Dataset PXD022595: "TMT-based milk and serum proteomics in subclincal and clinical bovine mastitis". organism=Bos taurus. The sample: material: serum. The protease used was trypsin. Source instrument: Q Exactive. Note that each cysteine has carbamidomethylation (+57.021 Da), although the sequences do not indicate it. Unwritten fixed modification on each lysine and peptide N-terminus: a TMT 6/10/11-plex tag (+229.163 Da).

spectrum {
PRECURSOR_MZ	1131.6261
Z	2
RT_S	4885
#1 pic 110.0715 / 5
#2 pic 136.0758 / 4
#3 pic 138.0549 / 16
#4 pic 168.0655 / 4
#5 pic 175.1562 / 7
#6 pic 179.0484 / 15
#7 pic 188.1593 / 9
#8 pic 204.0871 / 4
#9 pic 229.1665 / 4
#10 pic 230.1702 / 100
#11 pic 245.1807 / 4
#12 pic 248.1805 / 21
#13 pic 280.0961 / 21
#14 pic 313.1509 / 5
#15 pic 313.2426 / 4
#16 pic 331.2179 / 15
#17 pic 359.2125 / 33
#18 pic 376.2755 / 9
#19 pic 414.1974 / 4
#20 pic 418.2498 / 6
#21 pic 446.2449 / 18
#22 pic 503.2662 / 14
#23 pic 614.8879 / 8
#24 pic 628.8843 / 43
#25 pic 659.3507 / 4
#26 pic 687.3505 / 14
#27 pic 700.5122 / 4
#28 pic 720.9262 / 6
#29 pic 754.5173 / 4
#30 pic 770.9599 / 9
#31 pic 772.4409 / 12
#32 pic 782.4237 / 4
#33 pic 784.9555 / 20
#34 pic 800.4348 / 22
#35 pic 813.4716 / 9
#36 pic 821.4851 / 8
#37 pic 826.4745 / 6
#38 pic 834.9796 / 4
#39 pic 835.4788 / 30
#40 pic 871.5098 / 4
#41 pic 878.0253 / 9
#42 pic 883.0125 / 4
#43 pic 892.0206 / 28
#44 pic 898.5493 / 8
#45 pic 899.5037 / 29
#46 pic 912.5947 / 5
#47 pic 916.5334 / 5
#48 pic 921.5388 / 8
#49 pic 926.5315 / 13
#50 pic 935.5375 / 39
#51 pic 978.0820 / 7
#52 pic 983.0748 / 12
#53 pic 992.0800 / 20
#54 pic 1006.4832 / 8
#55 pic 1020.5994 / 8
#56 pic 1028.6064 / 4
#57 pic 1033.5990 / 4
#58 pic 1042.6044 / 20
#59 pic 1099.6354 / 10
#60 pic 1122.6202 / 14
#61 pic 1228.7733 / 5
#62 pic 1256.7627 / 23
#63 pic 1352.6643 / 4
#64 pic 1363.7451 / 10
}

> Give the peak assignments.
179.0484	y1 +C
280.0961	y2 +T
1006.4832	y9
1363.7451	y10 +K
359.2125	b1 +E
446.2449	b2 +S
503.2662	b3 +G
687.3505	b5 +PS
800.4348	b6 +L
899.5037	b7 +V
1256.7627	b8 +K
628.8843	b8(2+)
720.9262	b10(2+) +PS
784.9555	b11(2+) +Q
835.4788	b12(2+) +T
892.0206	b13(2+) +L
935.5375	b14(2+) +S
992.0800	b15(2+) +L
1042.6044	b16(2+) +T
782.4237	b6-H2O
826.4745	b12-H2O(2+)
883.0125	b13-H2O(2+)
926.5315	b14-H2O(2+)
983.0748	b15-H2O(2+)
1033.5990	b16-H2O(2+)
331.2179	a1
418.2498	a2
772.4409	a6
871.5098	a7
1228.7733	a8
1122.6202	p-H2O(2+)
313.1509	internal-PSQ
414.1974	internal-PSQT
230.1702	tag ion

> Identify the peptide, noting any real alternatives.
1) ESGPSLVKPSQTLSLTC | 99%

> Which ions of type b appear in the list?
b1, b2, b3, b5, b6, b7, b8, b10, b11, b12, b13, b14, b15 and b16.

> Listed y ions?
y1, y2, y9 and y10.

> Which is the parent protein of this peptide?
Ig-like domain-containing protein (A5D7Q2), residues 25 to 41 (other genes whose proteins hold it: 57).